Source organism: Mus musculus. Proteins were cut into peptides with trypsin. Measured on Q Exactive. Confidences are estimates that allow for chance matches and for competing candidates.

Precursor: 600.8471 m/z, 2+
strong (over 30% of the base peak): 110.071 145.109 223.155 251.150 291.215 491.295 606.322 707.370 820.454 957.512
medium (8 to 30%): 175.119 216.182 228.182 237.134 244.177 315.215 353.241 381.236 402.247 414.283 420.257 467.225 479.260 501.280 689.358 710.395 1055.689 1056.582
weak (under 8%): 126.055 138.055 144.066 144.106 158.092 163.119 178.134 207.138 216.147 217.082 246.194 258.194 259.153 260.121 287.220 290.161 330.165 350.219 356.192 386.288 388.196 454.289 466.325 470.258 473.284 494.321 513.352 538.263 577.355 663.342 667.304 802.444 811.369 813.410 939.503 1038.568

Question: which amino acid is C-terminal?
Lysine, i.e. K.

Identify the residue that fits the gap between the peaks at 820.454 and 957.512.
The spacing of 137.058 matches histidine (H), whose residue mass is 137.059.

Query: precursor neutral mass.
In daltons, 1199.680, from (m/z − 1.00728) × 2.

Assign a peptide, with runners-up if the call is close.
{"[+144.1021]-VHLTDAEK[+144.1021]": "firm, 99%"}

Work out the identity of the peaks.
y1 291.215, y2 420.257, y3 491.295, y4 606.322, y5 707.370, y6 820.454, y7 957.512, y7++ 479.260, b1 244.177, b2 381.236, b3 494.321, b5 710.395, y2-H2O 402.247, y3-H2O 473.284, y5-H2O 689.358, y6-H2O 802.444, y7-H2O 939.503, y7-H2O++ 470.258, b4-H2O 577.355, a1 216.182, a2 353.241, a3 466.325, int. TD 217.082, int. HL-CO 223.155, int. HL 251.150, int. LTD 330.165, int. HLTD 467.225, Imm-H 110.071, whole tag 145.109

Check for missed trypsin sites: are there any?
No missed sites.

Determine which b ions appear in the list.
b1, b2, b3 and b5.

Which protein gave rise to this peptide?
Hemoglobin subunit beta-2 (Hbb-b2, P02089), residues 2 to 9 (shared; other genes: 7).

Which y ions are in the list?
y1, y2, y3, y4, y5, y6 and y7.